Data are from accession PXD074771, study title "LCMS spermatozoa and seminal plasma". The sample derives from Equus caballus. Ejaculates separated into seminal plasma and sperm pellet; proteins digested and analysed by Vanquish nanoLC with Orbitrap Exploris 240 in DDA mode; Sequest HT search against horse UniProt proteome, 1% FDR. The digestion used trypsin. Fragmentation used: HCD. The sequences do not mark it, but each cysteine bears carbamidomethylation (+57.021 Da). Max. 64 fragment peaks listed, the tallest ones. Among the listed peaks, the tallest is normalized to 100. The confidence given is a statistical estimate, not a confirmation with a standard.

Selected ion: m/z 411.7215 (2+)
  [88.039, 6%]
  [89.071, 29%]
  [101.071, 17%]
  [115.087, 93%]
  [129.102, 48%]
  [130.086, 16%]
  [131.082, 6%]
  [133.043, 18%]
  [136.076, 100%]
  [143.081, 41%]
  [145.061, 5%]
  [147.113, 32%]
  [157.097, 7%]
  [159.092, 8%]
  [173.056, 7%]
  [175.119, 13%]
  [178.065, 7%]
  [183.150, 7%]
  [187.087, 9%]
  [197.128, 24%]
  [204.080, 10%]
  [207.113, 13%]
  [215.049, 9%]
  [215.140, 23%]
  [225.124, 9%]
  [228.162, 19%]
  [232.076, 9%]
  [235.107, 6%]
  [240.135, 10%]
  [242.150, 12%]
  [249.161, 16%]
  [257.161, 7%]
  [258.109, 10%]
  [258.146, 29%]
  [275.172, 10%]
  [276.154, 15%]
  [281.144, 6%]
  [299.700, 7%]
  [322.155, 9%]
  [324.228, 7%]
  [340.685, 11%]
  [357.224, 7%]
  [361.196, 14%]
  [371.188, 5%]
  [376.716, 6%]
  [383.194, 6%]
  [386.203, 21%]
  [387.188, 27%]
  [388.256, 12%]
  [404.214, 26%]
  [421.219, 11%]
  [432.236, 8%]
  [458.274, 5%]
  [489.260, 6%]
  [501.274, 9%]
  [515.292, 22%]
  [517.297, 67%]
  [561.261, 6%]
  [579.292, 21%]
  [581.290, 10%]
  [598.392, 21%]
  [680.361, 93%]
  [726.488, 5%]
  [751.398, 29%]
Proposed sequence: AAYLQEK 99%
Modified residues: none
Chemical formula: C37H59N9O12
Monoisotopic mass: 821.4283 Da
Intensity explained: 60%
Precursor neutral mass: 821.428 Da
Stretches of unproven order: none
Labelled peaks: 147.113 [y1], 276.154 [y2], 404.214 [y3], 517.297 [y4], 680.361 [y5], 340.685 [y5²⁺], 751.398 [y6], 143.081 [b2], 129.102 [y1-H2O], 130.086 [y1-NH3], 258.146 [y2-H2O], 386.203 [y3-H2O], 387.188 [y3-NH3], 115.087 [a2], 207.113 [AY-CO internal], 235.107 [AY internal], 242.150 [LQ internal], 258.109 [QE internal], 101.071 [Imm-Q], 136.076 [Imm-Y]